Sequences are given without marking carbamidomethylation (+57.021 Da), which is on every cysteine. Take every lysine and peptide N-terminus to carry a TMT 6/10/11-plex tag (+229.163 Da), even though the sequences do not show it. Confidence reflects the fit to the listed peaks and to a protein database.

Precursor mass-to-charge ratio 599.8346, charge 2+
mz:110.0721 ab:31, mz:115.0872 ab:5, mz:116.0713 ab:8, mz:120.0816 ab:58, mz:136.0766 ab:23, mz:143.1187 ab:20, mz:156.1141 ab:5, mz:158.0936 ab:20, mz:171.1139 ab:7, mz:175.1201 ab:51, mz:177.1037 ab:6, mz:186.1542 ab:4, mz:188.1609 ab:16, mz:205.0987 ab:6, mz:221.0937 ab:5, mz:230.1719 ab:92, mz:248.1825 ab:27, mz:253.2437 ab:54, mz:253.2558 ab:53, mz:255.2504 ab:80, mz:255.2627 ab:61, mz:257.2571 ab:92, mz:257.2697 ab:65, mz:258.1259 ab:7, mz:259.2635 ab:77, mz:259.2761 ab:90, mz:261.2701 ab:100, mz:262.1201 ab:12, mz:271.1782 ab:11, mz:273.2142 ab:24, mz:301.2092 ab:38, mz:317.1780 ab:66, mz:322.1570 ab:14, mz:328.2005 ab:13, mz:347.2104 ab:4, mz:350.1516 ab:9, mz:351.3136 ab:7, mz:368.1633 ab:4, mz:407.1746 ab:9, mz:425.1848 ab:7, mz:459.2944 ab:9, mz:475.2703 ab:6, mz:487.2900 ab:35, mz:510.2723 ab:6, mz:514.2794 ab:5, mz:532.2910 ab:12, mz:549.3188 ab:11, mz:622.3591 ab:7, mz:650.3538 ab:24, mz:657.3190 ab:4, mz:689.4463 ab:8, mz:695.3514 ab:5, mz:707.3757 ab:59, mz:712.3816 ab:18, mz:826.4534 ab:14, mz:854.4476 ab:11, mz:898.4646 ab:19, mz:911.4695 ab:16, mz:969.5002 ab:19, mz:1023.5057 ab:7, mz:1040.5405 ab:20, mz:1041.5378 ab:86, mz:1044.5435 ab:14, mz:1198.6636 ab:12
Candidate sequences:
  AWYGFGLR 0.99
Formula: C56[13C]4H84N13[15N]O12; Calculated monoisotopic mass: 1197.6498 Da; Mass error: +4.1 ppm; Explained intensity: 36%; Species: Mytilus galloprovincialis; Stretches of unproven order: none
Ion assignments:
  120.08 imm(F)
  136.08 imm(Y)
  158.09 y1-NH3+
  175.12 y1+
  230.17 cleaved tag
  262.12 int GFG
  271.18 y2-NH3+
  273.21 a1+
  301.21 b1+
  328.20 y3-NH3+
  368.16 int YGF
  407.17 int WYG
  425.18 int YGFG
  459.29 a2+
  475.27 y4-NH3+
  487.29 b2+
  532.29 y5-NH3+
  549.32 y5+
  622.36 a3+
  650.35 b3+
  695.35 y6-NH3+
  707.38 b4+
  712.38 y6+
  826.45 a5+
  854.45 b5+
  898.46 y7+
  911.47 b6+
  1198.66 prec+

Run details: Derived from Mytilus galloprovincialis. Experimental condition: material: oocytes; multiplexed conditions: seawater control, DMSO 1.5 M, ethylene glycol 1.5 M, each cryoprotectant with flash freezing or monitored slow freezing; fraction: 8. Protein digestion was performed with trypsin. The peptides were measured on LTQ Orbitrap Elite.